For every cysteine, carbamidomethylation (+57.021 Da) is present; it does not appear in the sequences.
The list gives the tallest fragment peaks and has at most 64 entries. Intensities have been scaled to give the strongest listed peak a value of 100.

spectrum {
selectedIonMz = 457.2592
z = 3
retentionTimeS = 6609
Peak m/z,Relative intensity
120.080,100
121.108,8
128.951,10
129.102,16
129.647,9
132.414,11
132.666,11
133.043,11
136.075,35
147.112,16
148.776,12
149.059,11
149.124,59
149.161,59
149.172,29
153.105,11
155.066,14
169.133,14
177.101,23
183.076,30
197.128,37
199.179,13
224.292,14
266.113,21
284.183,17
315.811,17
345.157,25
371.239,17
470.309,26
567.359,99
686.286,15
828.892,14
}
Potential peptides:
* ALCPTIFPVVPR: 90%
PTMs: only the fixed ones
Elemental formula: C64H104N16O15S
Precursor mass error: -2.2 ppm
Bonds covered: 4 of 11
Protein: Long-chain-fatty-acid--CoA ligase 6 (ACSL6, Q9UKU0)
Position in protein: 357-368
Organism: Homo sapiens
Order not fixed by the main ion series: A1-C3, P4-F7, V10-R12
Fragment matches: {"120.08": "imm F", "567.36": "y5", "470.31": "y4", "345.16": "b3", "284.18": "y5++", "371.24": "y3", "133.04": "imm C(cam)"}

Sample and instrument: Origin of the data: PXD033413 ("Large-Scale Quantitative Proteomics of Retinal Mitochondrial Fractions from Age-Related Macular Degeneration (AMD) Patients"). Species sampled: Homo sapiens. Sample details: material: retinal pigment epithelium, organelle-enriched fraction; clinical group: no AMD (Minnesota Grading System stage 1). Proteins were digested with trypsin. The mass spectrometer used for acquisition was Orbitrap Fusion Lumos.